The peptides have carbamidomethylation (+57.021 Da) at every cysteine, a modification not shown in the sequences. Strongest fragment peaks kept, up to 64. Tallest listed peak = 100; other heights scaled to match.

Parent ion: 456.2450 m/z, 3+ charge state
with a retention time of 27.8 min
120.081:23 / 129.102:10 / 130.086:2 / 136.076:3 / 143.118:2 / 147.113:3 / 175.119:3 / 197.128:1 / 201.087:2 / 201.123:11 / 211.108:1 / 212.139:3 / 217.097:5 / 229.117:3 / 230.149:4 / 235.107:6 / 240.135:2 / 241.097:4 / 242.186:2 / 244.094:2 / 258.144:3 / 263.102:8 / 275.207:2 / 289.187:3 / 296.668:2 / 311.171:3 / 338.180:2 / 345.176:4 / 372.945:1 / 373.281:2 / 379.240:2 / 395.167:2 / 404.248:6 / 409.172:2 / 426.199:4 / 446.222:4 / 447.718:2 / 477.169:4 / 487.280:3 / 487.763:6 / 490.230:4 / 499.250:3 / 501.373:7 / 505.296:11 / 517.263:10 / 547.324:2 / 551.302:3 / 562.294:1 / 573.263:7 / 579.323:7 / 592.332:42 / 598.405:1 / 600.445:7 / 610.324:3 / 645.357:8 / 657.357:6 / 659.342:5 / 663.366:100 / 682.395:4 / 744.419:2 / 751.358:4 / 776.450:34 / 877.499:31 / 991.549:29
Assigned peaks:
imm. F: 120.08
y1-18: 129.10
y1-17: 130.09
y1: 147.11
internal DL-28: 201.12
internal TK-18: 212.14
internal DL: 229.12
internal TK: 230.15
a2: 235.11
y2-18: 258.14
b2: 263.10
y5^2+: 296.67
y3: 404.25
internal STKE: 446.22
y4-18: 487.28
y9-17^2+: 487.76
b4: 490.23
y4: 505.30
b5-18: 573.26
y5: 592.33
y11^2+: 610.32
y6-18: 645.36
y6: 663.37
y7: 776.45
y8: 877.50
y9: 991.55
Match: FDLNTLASTKEK (almost certain)
PTMs: none
Precursor error: -0.6 ppm
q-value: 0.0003
Measured neutral mass: 1365.713 Da
Residues the ladder does not order: K10-E11

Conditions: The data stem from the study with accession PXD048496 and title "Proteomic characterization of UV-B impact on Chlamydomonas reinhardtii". Species sampled: Chlamydomonas reinhardtii. Cells disrupted with glass beads; membrane-enriched pellet solubilized in SDS/Laemmli, stacked in NuPAGE gel, in-gel trypsin digestion; nanoLC-MS/MS on a C18 column with 120-min gradient, Q Exactive HF, label-free. Sample details: material: cells, membrane-enriched pellet; treatment: control (UV-B blocked); time: 16 h; medium: High Salt Medium. Proteins were cut into peptides with trypsin. The instrument used was Q Exactive HF.